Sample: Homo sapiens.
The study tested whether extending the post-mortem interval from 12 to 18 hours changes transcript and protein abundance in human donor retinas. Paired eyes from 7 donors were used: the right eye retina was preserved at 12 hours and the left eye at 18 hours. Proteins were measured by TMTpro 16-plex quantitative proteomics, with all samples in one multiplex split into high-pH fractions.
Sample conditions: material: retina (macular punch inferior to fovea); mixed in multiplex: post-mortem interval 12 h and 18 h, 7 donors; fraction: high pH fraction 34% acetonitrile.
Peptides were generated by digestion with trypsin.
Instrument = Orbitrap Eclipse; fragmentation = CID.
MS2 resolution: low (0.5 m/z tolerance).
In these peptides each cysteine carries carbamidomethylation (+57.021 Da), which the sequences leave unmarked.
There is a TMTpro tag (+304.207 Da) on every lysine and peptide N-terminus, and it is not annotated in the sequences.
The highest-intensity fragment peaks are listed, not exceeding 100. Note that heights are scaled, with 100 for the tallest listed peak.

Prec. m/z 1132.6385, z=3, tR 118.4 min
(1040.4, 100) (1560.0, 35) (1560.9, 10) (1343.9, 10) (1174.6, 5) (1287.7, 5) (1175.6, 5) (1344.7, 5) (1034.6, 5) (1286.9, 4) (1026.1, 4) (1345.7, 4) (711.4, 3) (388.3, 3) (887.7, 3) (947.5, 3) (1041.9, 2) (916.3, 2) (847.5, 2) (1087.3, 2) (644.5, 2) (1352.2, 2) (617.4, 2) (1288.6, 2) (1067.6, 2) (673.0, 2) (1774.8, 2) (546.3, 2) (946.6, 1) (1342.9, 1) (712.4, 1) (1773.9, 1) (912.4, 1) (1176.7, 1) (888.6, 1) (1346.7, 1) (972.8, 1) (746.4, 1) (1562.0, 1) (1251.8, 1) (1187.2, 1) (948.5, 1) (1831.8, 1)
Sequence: TITDVINIGIGGSDLGPLMVTEALKPY (confidence 60%)
Neutral mass: 3394.894 Da
Fragment assignments:
b8 1174.6
b23²⁺ 1286.9
y3 711.4
b15²⁺ 887.7
b6 947.5
b16²⁺ 916.3
b15 isotope 1774.8
y3 isotope 712.4
b15 1773.9
b6 isotope 948.5